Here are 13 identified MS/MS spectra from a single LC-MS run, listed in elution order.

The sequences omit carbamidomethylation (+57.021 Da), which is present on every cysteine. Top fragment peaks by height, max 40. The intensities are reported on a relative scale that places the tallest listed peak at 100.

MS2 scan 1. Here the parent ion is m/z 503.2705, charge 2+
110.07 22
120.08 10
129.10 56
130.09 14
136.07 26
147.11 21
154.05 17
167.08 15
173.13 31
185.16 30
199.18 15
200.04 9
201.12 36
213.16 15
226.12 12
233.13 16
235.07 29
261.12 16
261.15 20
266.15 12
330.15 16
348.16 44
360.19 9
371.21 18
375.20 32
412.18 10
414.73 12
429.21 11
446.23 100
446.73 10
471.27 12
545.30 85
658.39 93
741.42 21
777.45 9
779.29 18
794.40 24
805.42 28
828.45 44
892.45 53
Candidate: ISM[+15.9949]LVANNK
Match confidence: high
Theoretical neutral mass: 1004.5325 Da
Fragment ions:
129.10 y1-H2O
130.09 y1-NH3
147.11 y1
173.13 a2
185.16 internal LV-CO
201.12 b2
213.16 internal LV
233.13 internal M[+15.9949]L-CO
235.07 internal SM[+15.9949]
261.12 internal M[+15.9949]L
261.15 y2
330.15 b3-H2O
348.16 b3
360.19 internal M[+15.9949]LV
375.20 y3
414.73 y8-CH4SO(2+)
429.21 y4-NH3
446.23 y4
446.73 y8(2+)
471.27 precursor-CH4SO(2+)
545.30 y5
658.39 y6
741.42 y7-CH4SO
805.42 y7
828.45 y8-CH4SO
892.45 y8

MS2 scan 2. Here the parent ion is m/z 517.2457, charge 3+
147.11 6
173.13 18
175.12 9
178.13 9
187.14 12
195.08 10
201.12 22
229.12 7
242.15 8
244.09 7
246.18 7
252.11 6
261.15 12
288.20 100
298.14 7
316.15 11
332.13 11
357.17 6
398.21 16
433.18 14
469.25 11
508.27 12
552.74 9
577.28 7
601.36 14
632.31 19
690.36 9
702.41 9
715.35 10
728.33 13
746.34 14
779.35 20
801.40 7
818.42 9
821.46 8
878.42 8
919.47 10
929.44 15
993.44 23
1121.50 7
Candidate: LSDLQDVM[+15.9949]YAHNK
Match confidence: high
Theoretical neutral mass: 1548.7242 Da
Fragment ions:
147.11 y1
173.13 a2
201.12 b2
261.15 y2
298.14 b3-H2O
316.15 b3
357.17 internal DLQ
398.21 y3
469.25 y4
552.74 y9-NH3(2+)
632.31 y5
715.35 y6-CH4SO
779.35 y6
878.42 y7
929.44 y8-CH4SO
993.44 y8
1121.50 y9

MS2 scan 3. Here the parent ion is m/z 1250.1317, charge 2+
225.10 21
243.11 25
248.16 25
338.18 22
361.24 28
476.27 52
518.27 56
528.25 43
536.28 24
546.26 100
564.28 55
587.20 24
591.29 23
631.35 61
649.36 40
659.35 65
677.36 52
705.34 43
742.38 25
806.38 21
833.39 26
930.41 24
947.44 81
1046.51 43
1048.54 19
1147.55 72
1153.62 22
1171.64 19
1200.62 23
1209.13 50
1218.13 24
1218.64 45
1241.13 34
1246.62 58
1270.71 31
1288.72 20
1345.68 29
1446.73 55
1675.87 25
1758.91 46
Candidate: EPISHIM[+15.9949]TKTVVTVNQNDDLTK
Match confidence: high
Theoretical neutral mass: 2498.2687 Da
Fragment ions:
225.10 internal SH
243.11 internal NQ
248.16 y2
338.18 internal ISH
361.24 y3
476.27 y4
536.28 a5
546.26 b5-H2O
564.28 b5
591.29 y5
649.36 a6
659.35 b6-H2O
677.36 b6
705.34 y6
806.38 b7-H2O
833.39 y7
930.41 y8-NH3
947.44 y8
1046.51 y9
1147.55 y10
1218.13 precursor-CH4SO(2+)
1218.64 precursor-CH4SO(2+) 13C
1241.13 precursor-H2O(2+)
1246.62 y11
1288.72 b12-CH4SO
1345.68 y12
1446.73 y13
1675.87 y15
1758.91 y16-CH4SO

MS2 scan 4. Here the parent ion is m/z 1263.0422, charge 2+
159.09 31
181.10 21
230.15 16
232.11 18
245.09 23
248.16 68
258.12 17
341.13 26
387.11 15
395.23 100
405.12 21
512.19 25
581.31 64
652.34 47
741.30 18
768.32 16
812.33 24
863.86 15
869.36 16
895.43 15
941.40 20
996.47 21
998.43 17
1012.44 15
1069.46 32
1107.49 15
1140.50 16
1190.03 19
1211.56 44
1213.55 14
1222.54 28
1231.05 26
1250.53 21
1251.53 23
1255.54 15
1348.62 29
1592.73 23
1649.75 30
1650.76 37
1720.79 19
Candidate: M[+15.9949]PCGGGTQAGPFHSQTNEAWFTK
Match confidence: high
Theoretical neutral mass: 2524.0900 Da
Fragment ions:
159.09 immonium W
181.10 b2-CH4SO
230.15 y2-H2O
245.09 b2
248.16 y2
258.12 internal AW
341.13 b3-CH4SO
387.11 b3-H2O
395.23 y3
405.12 b3
512.19 b6-CH4SO
581.31 y4
652.34 y5
741.30 b8-CH4SO
812.33 b9-CH4SO
895.43 y7
996.47 y8
1107.49 y9-NH3
1211.56 y10
1231.05 precursor-CH4SO(2+)
1250.53 b13-CH4SO
1251.53 b13-CH4SO 13C
1348.62 y11
1592.73 y13
1649.75 y14
1650.76 y14 13C
1720.79 y15

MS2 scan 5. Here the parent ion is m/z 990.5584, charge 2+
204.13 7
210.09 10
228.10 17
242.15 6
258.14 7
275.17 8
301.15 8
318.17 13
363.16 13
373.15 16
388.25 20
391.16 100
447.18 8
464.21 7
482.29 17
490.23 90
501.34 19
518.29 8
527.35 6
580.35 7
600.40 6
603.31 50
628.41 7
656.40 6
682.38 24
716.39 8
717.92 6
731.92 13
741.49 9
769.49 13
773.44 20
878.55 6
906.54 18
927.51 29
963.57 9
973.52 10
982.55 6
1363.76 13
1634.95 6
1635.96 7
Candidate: RAITTILHGLTGEVTVNGK
Match confidence: fairly high
Theoretical neutral mass: 1979.1164 Da
Fragment ions:
204.13 y2
301.15 y3-NH3
318.17 y3
482.29 b9(2+)
518.29 y5
580.35 b11-H2O(2+)
628.41 a6
656.40 b6
682.38 b13(2+)
731.92 b14(2+)
741.49 a7
769.49 b7
773.44 b15-H2O(2+)
878.55 a8
906.54 b8
963.57 b9
1363.76 b13

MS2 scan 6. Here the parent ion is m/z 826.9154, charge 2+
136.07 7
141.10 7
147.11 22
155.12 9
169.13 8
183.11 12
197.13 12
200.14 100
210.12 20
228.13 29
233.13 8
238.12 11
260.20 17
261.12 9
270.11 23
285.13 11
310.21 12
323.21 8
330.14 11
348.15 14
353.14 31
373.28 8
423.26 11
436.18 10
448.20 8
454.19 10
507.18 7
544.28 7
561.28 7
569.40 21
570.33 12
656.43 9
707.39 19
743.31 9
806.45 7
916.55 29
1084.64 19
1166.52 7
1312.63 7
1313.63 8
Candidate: NILNDNYVHFYIK
Match confidence: fairly high
Theoretical neutral mass: 1651.8358 Da
Fragment ions:
136.07 immonium Y
147.11 y1
200.14 a2
210.12 b2-H2O
228.13 b2
260.20 y2
285.13 internal HF
323.21 b3-H2O
423.26 y3
448.20 internal HFY
507.18 internal NDNY
561.28 internal HFYI
570.33 y4
707.39 y5
806.45 y6
1312.63 y10
1313.63 y10 13C

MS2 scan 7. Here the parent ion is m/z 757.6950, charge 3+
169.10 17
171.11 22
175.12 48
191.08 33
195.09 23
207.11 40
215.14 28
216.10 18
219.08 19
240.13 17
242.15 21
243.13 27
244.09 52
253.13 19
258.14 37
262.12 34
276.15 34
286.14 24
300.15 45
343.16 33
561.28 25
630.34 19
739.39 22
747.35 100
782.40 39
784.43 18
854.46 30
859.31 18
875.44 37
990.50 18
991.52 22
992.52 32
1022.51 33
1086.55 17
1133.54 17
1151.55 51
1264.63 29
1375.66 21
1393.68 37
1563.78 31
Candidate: MSFNEVGIEIEFKGEGIDEK
Match confidence: high
Theoretical neutral mass: 2270.0777 Da
Fragment ions:
171.11 internal GI
191.08 a2
215.14 internal IE-CO
216.10 internal NE-CO
219.08 b2
243.13 internal IE
244.09 internal NE
258.14 y2-H2O
262.12 internal FN
276.15 y2
286.14 internal EVG
300.15 internal GIE
343.16 internal NEV
561.28 y5
747.35 y7
782.40 y14(2+)
875.44 y8
1022.51 y9
1133.54 y10-H2O
1151.55 y10
1264.63 y11
1375.66 y12-H2O
1393.68 y12
1563.78 y14

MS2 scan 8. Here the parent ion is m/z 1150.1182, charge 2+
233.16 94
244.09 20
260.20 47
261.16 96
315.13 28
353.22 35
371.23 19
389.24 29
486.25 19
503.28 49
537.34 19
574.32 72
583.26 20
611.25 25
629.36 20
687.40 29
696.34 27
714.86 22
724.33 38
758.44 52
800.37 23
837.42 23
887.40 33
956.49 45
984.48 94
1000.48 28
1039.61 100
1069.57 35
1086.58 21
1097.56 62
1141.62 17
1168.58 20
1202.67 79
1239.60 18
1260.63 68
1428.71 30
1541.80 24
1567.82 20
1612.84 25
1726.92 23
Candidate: FILSGGGTGGHIYPAIAIANELK
Match confidence: high
Theoretical neutral mass: 2298.2372 Da
Fragment ions:
233.16 a2
244.09 internal NE
260.20 y2
261.16 b2
315.13 internal ANE
353.22 internal PAIA
371.23 y3-H2O
389.24 y3
486.25 y4-NH3
503.28 y4
537.34 internal PAIAIA
574.32 y5
687.40 y6
714.86 b15(2+)
758.44 y7
956.49 a11
984.48 b11
1039.61 y10
1069.57 a12
1097.56 b12
1141.62 precursor-NH3(2+)
1202.67 y11
1260.63 b13
1428.71 b15
1541.80 b16
1612.84 b17

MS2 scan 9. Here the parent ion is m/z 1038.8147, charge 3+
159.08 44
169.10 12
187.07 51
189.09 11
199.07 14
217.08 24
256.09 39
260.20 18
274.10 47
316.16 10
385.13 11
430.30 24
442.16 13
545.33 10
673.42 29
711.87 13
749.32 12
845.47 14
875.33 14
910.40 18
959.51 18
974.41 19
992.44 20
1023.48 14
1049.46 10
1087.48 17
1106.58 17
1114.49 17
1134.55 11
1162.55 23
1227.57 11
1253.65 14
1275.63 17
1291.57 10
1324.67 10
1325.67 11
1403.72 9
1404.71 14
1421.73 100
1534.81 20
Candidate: DASEGFGEQFM[+15.9949]EHVIPAFFNGDKDGILK
Match confidence: fairly high
Theoretical neutral mass: 3113.4441 Da
Fragment ions:
159.08 a2
169.10 internal PA
187.07 b2
189.09 internal SE-CO
199.07 internal SE-H2O
217.08 internal SE
256.09 b3-H2O
260.20 y2
274.10 b3
316.16 internal PAF
385.13 b4-H2O
430.30 y4
442.16 b5-H2O
545.33 y5
673.42 y6
845.47 y8
959.51 y9
1106.58 y10
1253.65 y11
1324.67 y12
1325.67 y12 13C
1403.72 y13-H2O
1404.71 y13-NH3
1421.73 y13
1534.81 y14

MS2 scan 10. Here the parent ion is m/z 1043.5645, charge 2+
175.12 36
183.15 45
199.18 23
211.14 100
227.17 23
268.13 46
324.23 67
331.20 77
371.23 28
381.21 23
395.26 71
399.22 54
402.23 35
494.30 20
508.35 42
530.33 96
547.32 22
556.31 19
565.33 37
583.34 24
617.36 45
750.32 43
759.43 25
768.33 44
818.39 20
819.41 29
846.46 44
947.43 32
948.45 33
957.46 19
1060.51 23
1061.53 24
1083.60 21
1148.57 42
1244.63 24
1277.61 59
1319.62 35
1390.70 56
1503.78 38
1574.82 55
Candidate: STPLIALIESIESDSKAPSK
Match confidence: high
Theoretical neutral mass: 2085.1205 Da
Fragment ions:
183.15 internal PL-CO
199.18 internal LI-CO
211.14 internal PL
227.17 internal LI
268.13 b3-H2O
324.23 internal PLI
331.20 y3
381.21 b4-H2O
395.26 internal PLIA
399.22 b4
402.23 y4
494.30 b5-H2O
508.35 internal PLIAL
530.33 y5
565.33 b6-H2O
583.34 b6
617.36 y6
819.41 y8
948.45 y9
1061.53 y10
1148.57 y11
1277.61 y12
1390.70 y13
1503.78 y14
1574.82 y15

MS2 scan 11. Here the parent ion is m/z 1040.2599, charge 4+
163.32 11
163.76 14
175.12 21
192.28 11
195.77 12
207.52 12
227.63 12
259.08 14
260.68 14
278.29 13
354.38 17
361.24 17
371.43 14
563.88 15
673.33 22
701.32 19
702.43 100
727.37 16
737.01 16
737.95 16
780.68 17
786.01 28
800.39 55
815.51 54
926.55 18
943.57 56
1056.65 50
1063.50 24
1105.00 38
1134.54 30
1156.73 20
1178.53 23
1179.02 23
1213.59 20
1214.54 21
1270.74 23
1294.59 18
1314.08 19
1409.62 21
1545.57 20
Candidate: VSETFHVPTVTDIHTNEDADM[+15.9949]AAQYVDVLQIPAFLVR
Match confidence: fairly high
Theoretical neutral mass: 4157.0416 Da
Fragment ions:
175.12 y1
673.33 a6
701.32 b6
702.43 y6
737.01 b20(3+)
786.01 b21(3+)
800.39 b7
815.51 y7
926.55 y8-NH3
943.57 y8
1056.65 y9
1105.00 b20(2+)
1270.74 y11

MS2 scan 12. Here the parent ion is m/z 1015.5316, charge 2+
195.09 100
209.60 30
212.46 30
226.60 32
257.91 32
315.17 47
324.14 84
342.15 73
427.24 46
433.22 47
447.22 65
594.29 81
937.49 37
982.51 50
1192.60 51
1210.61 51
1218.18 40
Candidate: HGFINNLSVLDLLFNEGK
Match confidence: fairly high
Theoretical neutral mass: 2029.0633 Da
Fragment ions:
195.09 b2
315.17 y3-H2O
324.14 b3-H2O
342.15 b3
447.22 y4
594.29 y5
982.51 b9
1192.60 b11-H2O
1210.61 b11

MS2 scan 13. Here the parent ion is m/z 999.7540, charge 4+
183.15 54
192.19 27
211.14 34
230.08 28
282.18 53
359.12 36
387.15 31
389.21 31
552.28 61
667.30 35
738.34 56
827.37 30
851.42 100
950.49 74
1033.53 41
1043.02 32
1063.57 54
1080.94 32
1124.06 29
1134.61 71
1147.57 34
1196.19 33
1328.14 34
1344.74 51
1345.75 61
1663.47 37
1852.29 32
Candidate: DKHNFGQPLQIFKDDSVLYYDQPIALVIADTFER
Match confidence: fairly high
Theoretical neutral mass: 3995.0105 Da
Fragment ions:
183.15 internal PL-CO
211.14 internal PL
282.18 internal PIA
552.28 y4
667.30 y5
738.34 y6
827.37 b7
851.42 y7
950.49 y8
1063.57 y9
1134.61 y10
1147.57 b10-H2O
1344.74 y12
1345.75 y12 13C

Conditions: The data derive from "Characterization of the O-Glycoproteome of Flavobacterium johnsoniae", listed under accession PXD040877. The sample derives from Flavobacterium johnsoniae UW101. Sample conditions: strain: UW101; material: soluble fraction; extract: SDS-PAGE gel bands, trypsin digest. The proteins underwent trypsin digestion. Recorded on Orbitrap Fusion Lumos.